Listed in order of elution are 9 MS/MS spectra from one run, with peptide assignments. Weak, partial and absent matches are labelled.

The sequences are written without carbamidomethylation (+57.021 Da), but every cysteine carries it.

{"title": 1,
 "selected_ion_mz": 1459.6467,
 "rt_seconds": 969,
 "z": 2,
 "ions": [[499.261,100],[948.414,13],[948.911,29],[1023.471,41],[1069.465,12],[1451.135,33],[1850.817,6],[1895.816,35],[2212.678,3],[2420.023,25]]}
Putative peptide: not identified

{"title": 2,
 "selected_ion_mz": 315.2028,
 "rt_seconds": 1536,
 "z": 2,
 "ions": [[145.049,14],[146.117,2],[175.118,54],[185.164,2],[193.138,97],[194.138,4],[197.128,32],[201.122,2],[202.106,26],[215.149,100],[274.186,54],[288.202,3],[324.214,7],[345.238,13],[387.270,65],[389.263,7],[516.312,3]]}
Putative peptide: no reliable match

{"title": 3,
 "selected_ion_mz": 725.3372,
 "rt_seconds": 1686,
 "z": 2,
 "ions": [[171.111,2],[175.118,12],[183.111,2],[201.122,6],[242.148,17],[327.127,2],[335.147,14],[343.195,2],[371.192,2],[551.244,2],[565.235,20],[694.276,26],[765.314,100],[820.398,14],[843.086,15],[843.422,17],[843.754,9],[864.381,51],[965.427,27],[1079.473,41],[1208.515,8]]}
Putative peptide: AGLENTVAETECR, 98%
Peak identities: 175.118 -> y1 +R; 335.147 -> y2 +C; 565.235 -> y4 +TE; 694.276 -> y5 +E; 765.314 -> y6 +A; 864.381 -> y7 +V; 965.427 -> y8 +T; 1079.473 -> y9 +N; 1208.515 -> y10 +E; 242.148 -> b3 +AGL; 371.192 -> b4 +E; 343.195 -> a4; 171.111 -> internal GL; 183.111 -> internal TV-H2O; 201.122 -> internal TV

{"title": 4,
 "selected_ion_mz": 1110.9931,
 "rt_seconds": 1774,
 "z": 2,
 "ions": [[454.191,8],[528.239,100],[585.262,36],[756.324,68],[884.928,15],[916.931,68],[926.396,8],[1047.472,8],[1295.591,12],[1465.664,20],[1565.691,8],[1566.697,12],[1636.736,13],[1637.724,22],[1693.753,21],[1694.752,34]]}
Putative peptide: GGCPRGASCTFAHSQEELEK, 45%
Peak identities: 1565.691 -> y13; 1636.736 -> y14 +A; 1693.753 -> y15 +G; 528.239 -> b5; 585.262 -> b6 +G; 916.931 -> y16-NH3++; 1566.697 -> y13 isotope; 1694.752 -> y15 isotope

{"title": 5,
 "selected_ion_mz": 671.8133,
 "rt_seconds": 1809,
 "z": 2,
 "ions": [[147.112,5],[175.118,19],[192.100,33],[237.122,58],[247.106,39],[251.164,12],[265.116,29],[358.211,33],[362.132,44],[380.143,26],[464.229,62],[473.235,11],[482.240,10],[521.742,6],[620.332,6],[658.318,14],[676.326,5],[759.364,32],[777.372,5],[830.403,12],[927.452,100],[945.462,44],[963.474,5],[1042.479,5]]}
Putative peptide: none found

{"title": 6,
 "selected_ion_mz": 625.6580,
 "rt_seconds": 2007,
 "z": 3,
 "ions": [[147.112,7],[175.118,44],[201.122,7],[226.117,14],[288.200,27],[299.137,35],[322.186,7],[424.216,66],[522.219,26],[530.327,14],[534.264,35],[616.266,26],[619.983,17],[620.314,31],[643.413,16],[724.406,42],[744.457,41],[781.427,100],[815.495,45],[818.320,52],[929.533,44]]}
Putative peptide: GRSEADSDKNATILELR, 99%
Peak identities: 175.118 -> y1 +R; 288.200 -> y2 +L; 530.327 -> y4 +LE; 643.413 -> y5 +I; 744.457 -> y6 +T; 815.495 -> y7 +A; 929.533 -> y8 +N; 616.266 -> b6; 818.320 -> b8 +SD; 522.219 -> b10-NH3++; 619.983 -> precursor-NH3+++; 620.314 -> precursor-NH3+++ isotope

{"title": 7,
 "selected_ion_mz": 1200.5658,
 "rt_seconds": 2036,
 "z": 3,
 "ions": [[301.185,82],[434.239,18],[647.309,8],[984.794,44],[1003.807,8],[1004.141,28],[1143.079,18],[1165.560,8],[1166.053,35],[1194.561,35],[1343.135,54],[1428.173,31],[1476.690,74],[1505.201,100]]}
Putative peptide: unassigned

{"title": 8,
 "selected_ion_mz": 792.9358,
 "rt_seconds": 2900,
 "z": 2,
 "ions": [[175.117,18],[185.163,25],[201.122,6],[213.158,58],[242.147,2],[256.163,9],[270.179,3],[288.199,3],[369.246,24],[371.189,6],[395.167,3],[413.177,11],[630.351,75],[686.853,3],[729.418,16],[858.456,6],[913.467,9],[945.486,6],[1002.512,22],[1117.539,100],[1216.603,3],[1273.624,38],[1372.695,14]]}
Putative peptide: no peptide assigned

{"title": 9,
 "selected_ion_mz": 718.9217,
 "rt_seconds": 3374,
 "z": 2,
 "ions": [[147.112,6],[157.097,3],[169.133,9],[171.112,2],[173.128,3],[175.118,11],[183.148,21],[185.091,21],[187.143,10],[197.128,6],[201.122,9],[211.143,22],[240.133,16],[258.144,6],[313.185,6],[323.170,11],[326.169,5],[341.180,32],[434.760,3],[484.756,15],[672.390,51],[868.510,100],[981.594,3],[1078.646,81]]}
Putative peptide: no confident match

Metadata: Organism(s): Homo sapiens. Conditions of this sample: material: dental calculus (archaeological); extract: SP3 protein extraction, trypsin digest. Digestion protease: trypsin. The spectra were recorded on Q Exactive.